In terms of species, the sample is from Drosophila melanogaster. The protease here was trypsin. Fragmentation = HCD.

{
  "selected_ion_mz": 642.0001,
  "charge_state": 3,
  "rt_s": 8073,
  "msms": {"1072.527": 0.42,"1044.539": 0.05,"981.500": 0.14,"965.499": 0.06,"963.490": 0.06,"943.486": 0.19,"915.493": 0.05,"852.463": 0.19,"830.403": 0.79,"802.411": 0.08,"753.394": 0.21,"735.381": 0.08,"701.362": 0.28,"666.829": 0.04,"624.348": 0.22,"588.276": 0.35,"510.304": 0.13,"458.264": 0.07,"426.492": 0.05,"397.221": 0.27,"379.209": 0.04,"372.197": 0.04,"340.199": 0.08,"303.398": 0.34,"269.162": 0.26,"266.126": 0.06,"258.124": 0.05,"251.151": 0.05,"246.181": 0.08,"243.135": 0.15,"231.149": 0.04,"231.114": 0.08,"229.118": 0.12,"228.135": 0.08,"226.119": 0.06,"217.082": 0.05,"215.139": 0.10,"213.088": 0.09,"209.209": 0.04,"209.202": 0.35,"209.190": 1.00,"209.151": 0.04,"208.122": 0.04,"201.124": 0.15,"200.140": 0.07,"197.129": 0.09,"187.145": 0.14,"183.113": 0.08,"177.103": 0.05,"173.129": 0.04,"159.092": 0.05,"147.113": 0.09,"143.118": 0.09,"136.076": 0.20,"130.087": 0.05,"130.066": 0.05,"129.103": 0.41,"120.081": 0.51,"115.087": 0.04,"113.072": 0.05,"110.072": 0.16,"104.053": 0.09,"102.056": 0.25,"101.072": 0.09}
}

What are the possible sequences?
RSQTDLELEVENLGAHL
Match probability: 99%
Also possible: none

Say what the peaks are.
830.403 is b(7), 1072.527 is b(9), 588.276 is b(5), 701.362 is b(6), 397.221 is y(4), 269.162 is y(2), 102.056 is immonium E, 624.348 is y(6), 753.394 is y(7), 943.486 is b(8), 852.463 is y(8), 110.072 is immonium H, 981.500 is y(9), 510.304 is y(5), 101.072 is immonium Q, 735.381 is y(7)-H2O, 340.199 is y(3), 802.411 is a(7), 963.490 is y(9)-H2O, 266.126 is int. GAH, 251.151 is y(2)-H2O, 915.493 is a(8), 1044.539 is a(9), 379.209 is y(4)-H2O, 372.197 is b(3)